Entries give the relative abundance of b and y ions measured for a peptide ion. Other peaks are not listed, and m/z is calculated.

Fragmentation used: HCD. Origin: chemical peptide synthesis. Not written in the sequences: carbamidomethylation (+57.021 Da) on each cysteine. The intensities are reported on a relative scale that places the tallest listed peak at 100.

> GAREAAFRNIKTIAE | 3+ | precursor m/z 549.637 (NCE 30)
```text
[148.060,58%] [y1],
[219.098,86%] [y2],
[332.182,6%] [y3],
[430.230,11%] [b8²⁺],
[487.252,11%] [b9²⁺],
[543.794,36%] [b10²⁺],
[556.284,3%] [b6],
[561.324,3%] [y5],
[607.841,100%] [b11²⁺],
[617.351,6%] [y11²⁺],
[658.365,47%] [b12²⁺],
[714.907,83%] [b13²⁺],
[750.426,33%] [b14²⁺]
```

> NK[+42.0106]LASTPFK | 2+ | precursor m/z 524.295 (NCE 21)
```text
[147.113,24%] [y1],
[285.156,97%] [b2],
[294.181,43%] [y2],
[391.234,33%] [y3],
[398.240,27%] [b3],
[467.274,12%] [y8²⁺],
[469.277,16%] [b4],
[492.282,21%] [y4],
[556.309,6%] [b5],
[579.314,38%] [y5],
[650.351,53%] [y6],
[657.357,10%] [b6],
[763.435,100%] [y7],
[901.478,5%] [b8]
```

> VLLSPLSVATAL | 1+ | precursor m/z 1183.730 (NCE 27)
```text
[213.160,17%] [b2],
[326.244,8%] [b3],
[413.276,32%] [b4],
[510.329,25%] [b5],
[623.413,37%] [b6],
[710.445,37%] [b7],
[771.461,100%] [y8],
[809.513,54%] [b8],
[858.493,17%] [y9],
[880.550,37%] [b9],
[981.598,26%] [b10],
[1052.635,49%] [b11]
```